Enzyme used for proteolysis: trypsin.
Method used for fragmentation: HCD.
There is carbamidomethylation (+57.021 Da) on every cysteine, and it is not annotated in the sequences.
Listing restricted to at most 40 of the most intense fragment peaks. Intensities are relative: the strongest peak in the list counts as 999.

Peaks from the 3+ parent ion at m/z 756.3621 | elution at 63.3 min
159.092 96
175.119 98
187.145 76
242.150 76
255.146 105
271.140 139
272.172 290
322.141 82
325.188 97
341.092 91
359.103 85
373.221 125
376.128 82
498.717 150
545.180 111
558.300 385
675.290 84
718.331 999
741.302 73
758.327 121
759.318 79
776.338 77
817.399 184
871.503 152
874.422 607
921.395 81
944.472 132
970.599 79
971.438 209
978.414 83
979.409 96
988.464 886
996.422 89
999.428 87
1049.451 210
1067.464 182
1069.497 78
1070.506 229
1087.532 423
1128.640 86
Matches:
1) QSCWLTYGAIVNGVCGQTPR: 0.99
Modified residues: only the fixed ones; Formula: C97H151N29O30S2; Theoretical neutral mass: 2266.0623 Da; Intensity explained: 84%; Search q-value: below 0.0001; Measured neutral mass: 2266.064 Da; Residues whose order the peaks leave open: Q1-C3, W4-L5, Y7-G8, G16-Q17
Identified fragments:
718.331  y6
988.464  y9
874.422  y8
1087.532  y10
558.300  y5
272.172  y2
1070.506  y10-NH3
1049.451  b9-H2O
971.438  y9-NH3
817.399  y7
1067.464  b9
271.140  y5-NH3^2
373.221  y3
758.327  b6-H2O
545.180  b4-NH3
255.146  y2-NH3
175.119  y1
159.092  imm W
996.422  b8
359.103  b3-NH3
675.290  b5
978.414  b8-H2O
322.141  int(TYG)
376.128  b3
921.395  b7-H2O
759.318  b6-NH3
776.338  b6
242.150  int(GAI)